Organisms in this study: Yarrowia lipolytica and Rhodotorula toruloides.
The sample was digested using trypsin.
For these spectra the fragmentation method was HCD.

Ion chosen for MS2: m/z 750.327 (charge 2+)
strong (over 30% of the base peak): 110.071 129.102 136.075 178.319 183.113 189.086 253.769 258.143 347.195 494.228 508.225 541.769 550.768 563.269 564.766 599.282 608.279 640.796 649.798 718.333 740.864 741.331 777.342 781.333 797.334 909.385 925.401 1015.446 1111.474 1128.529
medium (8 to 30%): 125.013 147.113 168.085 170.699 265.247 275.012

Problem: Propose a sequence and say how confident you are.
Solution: IGSMWQSM(ox)TDAEK
Reliability: 99%

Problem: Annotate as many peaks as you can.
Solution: 129.102 = y1-18, 147.113 = y1, 258.143 = b3, 347.195 = y3, 563.269 = y5, 718.333 = p-64^2, 741.331 = p-18^2, 797.334 = y7, 925.401 = y8, 1111.474 = y9